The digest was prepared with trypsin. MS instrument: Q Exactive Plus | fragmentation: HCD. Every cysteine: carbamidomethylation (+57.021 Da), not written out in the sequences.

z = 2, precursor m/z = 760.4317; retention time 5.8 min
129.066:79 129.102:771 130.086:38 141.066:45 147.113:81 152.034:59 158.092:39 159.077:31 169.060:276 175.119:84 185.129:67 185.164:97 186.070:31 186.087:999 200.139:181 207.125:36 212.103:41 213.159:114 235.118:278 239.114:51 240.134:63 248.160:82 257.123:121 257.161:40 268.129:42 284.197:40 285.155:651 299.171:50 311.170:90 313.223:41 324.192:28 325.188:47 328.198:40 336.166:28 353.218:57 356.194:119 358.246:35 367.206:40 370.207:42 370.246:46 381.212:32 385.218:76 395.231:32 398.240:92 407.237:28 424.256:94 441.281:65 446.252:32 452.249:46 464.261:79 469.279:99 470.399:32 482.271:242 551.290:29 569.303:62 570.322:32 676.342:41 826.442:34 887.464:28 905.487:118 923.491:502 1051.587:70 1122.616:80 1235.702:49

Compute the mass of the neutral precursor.
A neutral mass of 1518.849 Da follows from (m/z − 1.00728) × 2.

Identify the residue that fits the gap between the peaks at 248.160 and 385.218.
They sit 137.058 apart, and that matches histidine (H) (residue mass 137.059).

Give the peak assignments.
147.113 is y1+, 248.160 is y2+, 385.218 is y3+, 482.271 is y4+, 569.303 is y5+, 826.442 is y8+, 923.491 is y9+, 1051.587 is y10+, 1122.616 is y11+, 1235.702 is y12+, 186.087 is b2+, 285.155 is b3+, 398.240 is b4+, 469.279 is b5+, 129.102 is y1-H2O+, 130.086 is y1-NH3+, 367.206 is y3-H2O+, 464.261 is y4-H2O+, 551.290 is y5-H2O+, 905.487 is y9-H2O+, 169.060 is b2-NH3+, 268.129 is b3-NH3+, 381.212 is b4-NH3+, 452.249 is b5-NH3+, 158.092 is a2+, 257.161 is a3+, 370.246 is a4+, 441.281 is a5+, 185.129 is internal-LA, 185.164 is internal-VL-CO, 200.139 is internal-AK, 207.125 is internal-PH-CO, 213.159 is internal-VL, 235.118 is internal-PH, 239.114 is internal-HT, 284.197 is internal-VLA, 313.223 is internal-LAK, 336.166 is internal-PHT, 370.207 is internal-KPGS

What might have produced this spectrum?
GQVLAKPGSISPHTK
Confidence in the match: very high, 99%
Other possibilities: nothing close

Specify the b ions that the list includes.
b2, b3, b4 and b5.

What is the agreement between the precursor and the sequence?
With a calculated m/z of 760.4332, the error comes to -2.0 ppm.